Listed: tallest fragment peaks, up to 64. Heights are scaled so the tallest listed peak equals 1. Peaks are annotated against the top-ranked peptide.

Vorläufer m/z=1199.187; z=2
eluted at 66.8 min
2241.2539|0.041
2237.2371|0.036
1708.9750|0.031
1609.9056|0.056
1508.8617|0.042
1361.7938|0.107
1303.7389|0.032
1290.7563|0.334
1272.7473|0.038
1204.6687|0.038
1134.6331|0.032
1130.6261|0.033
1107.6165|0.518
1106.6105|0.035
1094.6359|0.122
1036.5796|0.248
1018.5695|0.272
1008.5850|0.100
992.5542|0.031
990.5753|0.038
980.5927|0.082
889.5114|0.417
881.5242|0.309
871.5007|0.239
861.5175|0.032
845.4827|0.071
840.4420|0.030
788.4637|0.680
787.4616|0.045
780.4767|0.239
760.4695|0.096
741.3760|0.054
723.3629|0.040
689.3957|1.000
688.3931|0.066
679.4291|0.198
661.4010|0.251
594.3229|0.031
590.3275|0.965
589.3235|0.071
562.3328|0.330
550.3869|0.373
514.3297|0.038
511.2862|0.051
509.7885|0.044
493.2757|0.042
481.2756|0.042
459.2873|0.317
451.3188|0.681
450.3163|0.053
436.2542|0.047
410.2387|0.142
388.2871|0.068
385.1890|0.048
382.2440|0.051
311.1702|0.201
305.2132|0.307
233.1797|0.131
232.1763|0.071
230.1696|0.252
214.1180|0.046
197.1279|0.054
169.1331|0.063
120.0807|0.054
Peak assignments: 451.3188 y1+; 550.3869 y2+; 679.4291 y3+; 780.4767 y4+; 881.5242 y5+; 980.5927 y6+; 1094.6359 y7+; 1290.7563 y9+; 1361.7938 y10+; 1508.8617 y11+; 1609.9056 y12+; 1708.9750 y13+; 459.2873 b2+; 590.3275 b3+; 689.3957 b4+; 788.4637 b5+; 889.5114 b6+; 1036.5796 b7+; 1107.6165 b8+; 1204.6687 b9+; 1303.7389 b10+; 1272.7473 y9-H2O+; 871.5007 b6-H2O+; 1018.5695 b7-H2O+; 562.3328 a3+; 661.4010 a4+; 760.4695 a5+; 861.5175 a6+; 1008.5850 a7+; 169.1331 PV-CO internal; 197.1279 PV internal; 214.1180 VN internal; 311.1702 PVN internal; 410.2387 PVNV internal; 511.2862 PVNVT internal; 120.0807 imm. F; 305.2132 intact tag
Sequence: (+304.21)-PGMVVTFAPVNVTTEVK(+304.21)
Certainty: very strong, 99%
Formula: C97[13C]14H183N21[15N]4O30S; Calculated monoisotopic mass: 2396.3634 Da; Share of listed intensity explained: 85%; Cleavages seen: 15 of 16; Measured neutral mass: 2396.359 Da; Order taken from the database: P1-G2

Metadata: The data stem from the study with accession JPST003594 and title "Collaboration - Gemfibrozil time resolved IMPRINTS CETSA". The biological source of the sample is Homo sapiens. Experimental condition: strain: PC3; fraction: 18. Enzyme used for proteolysis: trypsin. The fragmentation method was HCD, and the measurements were made on Q Exactive.